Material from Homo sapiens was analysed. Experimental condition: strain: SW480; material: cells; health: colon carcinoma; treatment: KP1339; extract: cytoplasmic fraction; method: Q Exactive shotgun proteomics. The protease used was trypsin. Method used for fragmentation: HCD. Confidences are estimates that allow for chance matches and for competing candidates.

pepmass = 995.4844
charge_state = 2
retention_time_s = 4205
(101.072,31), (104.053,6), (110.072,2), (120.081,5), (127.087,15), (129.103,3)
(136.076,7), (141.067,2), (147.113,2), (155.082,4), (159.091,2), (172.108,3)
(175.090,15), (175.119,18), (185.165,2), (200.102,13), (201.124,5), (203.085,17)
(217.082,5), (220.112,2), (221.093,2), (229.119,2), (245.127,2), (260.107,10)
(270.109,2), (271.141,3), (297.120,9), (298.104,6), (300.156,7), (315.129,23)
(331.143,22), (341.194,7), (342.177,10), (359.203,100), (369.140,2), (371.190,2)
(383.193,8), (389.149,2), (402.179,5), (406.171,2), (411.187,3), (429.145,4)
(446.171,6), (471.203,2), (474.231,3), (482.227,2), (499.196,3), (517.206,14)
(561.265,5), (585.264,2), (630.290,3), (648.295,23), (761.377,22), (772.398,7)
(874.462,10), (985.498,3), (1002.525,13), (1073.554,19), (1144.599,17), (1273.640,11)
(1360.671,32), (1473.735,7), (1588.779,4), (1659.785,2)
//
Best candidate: AMQADISQ(+0.98)AAQILSSDPSR (99%)
Modifications: deamidation on Q8
Monoisotopic mass: 1988.9473 Da
Precursor error: +3.5 ppm
Share of listed intensity explained: 82%
Protein match: Lamina-associated polypeptide 2, isoform alpha (TMPO, P42166)
Residues: 592-610
Organism: Homo sapiens
Order not fixed by the main ion series: A1-M2, P17-S18
Peak identities: 101.07: immonium Q, 104.05: immonium M, 172.11: internal QA-CO, 175.09: a2, 175.12: y1, 200.10: internal QA, 201.12: internal IS, 203.09: b2, 217.08: internal SQ(+0.98), 229.12: internal DI, 245.13: y2-NH3, 260.11: internal MQ, 271.14: internal AAQ, 300.16: internal ADI, 315.13: internal QAD, 331.14: b3, 341.19: y3-H2O, 342.18: y3-NH3, 359.20: y3, 402.18: b4, 446.17: internal MQAD, 474.23: y4, 499.20: b5-H2O, 517.21: b5, 561.27: y5, 630.29: b6, 648.30: y6, 761.38: y7, 874.46: y8, 985.50: y9-NH3, 1002.53: y9, 1073.55: y10, 1144.60: y11, 1273.64: y12, 1360.67: y13, 1588.78: y15